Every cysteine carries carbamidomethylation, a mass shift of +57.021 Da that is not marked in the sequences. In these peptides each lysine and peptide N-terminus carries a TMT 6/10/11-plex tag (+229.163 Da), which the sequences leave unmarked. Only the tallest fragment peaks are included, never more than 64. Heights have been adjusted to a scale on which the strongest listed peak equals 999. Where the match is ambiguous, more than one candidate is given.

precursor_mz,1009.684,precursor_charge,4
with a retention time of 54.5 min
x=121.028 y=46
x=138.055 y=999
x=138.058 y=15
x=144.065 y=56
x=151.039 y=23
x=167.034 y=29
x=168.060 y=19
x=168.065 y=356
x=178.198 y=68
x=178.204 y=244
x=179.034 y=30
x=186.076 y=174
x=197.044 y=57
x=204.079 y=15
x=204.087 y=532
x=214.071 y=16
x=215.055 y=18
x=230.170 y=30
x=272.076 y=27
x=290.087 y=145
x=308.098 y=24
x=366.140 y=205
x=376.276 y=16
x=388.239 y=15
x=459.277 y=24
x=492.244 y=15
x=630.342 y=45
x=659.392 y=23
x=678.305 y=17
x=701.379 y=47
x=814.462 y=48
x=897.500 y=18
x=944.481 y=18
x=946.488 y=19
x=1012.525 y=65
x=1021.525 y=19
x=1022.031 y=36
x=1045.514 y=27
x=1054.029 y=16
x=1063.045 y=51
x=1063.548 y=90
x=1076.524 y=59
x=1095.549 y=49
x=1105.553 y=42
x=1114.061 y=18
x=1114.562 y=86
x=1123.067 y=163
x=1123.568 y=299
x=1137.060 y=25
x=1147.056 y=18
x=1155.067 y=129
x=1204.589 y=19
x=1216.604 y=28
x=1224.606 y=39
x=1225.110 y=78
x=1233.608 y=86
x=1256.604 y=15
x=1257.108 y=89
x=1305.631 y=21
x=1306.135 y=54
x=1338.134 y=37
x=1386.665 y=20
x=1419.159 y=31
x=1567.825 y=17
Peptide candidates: {"GTAGNALM[Oxidation]DGASQLVGEN[Glycan:HexNAc4Hex5NeuGc1]R": "probable, 90%"}
Share of listed intensity explained: 59% | Bond coverage: 7 of 18 | From protein: Fibrinogen beta chain (Fgb, Q8K0E8) | Residues: 367-385 | Taxon: Mus musculus | Residues whose order the peaks leave open: G1-T2, G4-N5, M8-D9, G10-A11, S12-R19
Ion assignments:
388.239	b2 +GT
459.277	b3 +A
630.342	b5 +GN
701.379	b6 +A
814.462	b7 +L
1076.524	b9 +M[Oxidation]D
1204.589	b11 +GA
1012.525	y10-H2O
897.500	b8-CH4SO
1567.825	b15-CH4SO
138.055	HexNAc fragment oxonium
144.065	HexNAc fragment oxonium
168.065	HexNAc-2H2O oxonium
186.076	HexNAc-H2O oxonium
204.087	HexNAc oxonium
290.087	NeuGc-H2O oxonium
308.098	NeuGc oxonium
366.140	HexHexNAc oxonium
1155.067	Y1++
1256.604	Y2++
230.170	intact tag

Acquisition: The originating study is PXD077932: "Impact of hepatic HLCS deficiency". Species of origin: Mus musculus. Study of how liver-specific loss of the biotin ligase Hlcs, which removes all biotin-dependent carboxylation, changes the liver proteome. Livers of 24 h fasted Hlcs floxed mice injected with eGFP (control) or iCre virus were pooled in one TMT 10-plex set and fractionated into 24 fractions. Digestion of the proteins employed trypsin. Note that the data were acquired on Orbitrap Fusion Lumos with HCD fragmentation.